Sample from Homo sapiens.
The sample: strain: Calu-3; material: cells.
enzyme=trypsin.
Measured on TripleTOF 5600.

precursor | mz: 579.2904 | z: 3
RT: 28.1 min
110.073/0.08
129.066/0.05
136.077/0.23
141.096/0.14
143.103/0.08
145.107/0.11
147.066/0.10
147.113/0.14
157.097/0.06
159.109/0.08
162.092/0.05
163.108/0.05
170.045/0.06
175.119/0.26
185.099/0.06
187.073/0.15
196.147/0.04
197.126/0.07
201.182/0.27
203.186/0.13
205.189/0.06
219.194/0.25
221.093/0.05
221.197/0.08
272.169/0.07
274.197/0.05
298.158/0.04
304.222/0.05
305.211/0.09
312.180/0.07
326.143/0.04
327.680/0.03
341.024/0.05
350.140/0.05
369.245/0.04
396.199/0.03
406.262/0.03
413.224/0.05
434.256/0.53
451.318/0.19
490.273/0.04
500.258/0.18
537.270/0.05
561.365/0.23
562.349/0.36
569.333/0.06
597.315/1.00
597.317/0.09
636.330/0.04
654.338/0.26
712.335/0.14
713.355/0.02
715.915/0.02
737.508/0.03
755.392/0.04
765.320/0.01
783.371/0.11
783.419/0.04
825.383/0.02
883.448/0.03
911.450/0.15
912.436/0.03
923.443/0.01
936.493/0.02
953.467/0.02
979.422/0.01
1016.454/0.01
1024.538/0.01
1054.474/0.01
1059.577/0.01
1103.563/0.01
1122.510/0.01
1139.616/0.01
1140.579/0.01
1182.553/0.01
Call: [iTRAQ8plex]-EYGEQIDPSTHR [99%]
Formula: C67[13C]7H114N21[15N]O26
Error: +0.8 ppm
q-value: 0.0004
Protein's organism: Homo sapiens
Neutral mass: 1734.849 Da
Fragment assignments: 175.119 is y1, 312.180 is y2, 413.224 is y3, 500.258 is y4, 597.315 is y5, 712.335 is y6, 953.467 is y8, 434.256 is b1, 597.317 is b2, 654.338 is b3, 783.371 is b4, 911.450 is b5, 1024.538 is b6, 396.199 is y3-NH3, 636.330 is b3-H2O, 1122.510 is b7-NH3, 406.262 is a1, 569.333 is a2, 755.392 is a4, 883.448 is a5, 187.073 is int GE, 221.093 is int YG, 110.073 is imm H, 136.077 is imm Y, 305.211 is whole tag